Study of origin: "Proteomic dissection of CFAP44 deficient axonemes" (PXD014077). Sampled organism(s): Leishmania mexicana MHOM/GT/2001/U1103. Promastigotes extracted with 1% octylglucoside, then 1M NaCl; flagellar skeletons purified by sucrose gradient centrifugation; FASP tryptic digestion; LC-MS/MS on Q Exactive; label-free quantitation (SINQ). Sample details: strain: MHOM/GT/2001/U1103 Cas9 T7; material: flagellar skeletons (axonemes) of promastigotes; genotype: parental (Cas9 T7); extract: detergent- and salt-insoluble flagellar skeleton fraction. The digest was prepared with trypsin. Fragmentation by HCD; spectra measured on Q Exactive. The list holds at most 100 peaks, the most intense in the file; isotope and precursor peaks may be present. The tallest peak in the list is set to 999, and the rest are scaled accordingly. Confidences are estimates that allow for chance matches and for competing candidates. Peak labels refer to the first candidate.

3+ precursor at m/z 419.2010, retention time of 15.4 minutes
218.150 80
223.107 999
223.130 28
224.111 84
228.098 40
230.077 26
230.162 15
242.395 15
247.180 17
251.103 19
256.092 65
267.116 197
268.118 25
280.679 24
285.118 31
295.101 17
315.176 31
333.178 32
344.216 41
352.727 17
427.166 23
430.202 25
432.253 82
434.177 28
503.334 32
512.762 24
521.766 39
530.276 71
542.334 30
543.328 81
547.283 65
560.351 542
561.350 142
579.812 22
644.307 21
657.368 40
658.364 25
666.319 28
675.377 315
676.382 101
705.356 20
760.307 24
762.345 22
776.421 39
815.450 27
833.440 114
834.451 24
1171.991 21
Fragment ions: y(4) = 503.33, y(5) = 560.35, y(5)++ = 280.68, y(6) = 675.38, y(7) = 776.42, y(8) = 833.44, b(2) = 251.10, y(5)-H2O = 542.33, y(5)-NH3 = 543.33, y(6)-H2O = 657.37, y(6)-NH3 = 658.36, y(8)-H2O = 815.45, a(2) = 223.11, internal-GDG = 230.08, internal-GTR = 315.18, internal-DGTR = 430.20, a(2) isotope = 224.11, y(5) isotope = 561.35, y(6) isotope = 676.38, y(8) isotope = 834.45
Rank 1: SYGDGTDGTRVK 0.99
Modifications: none | Chemical formula: C51H82N16O21 | Precursor mass error: -2.3 ppm | Cleavages seen: 6 of 11 | Source protein: Elongation of fatty acids protein (LMXM_31_1160, E9B2P1) | Observed mass: 1254.581 Da | Residues the ladder does not order: S1-Y2, G3-D4, T9-K12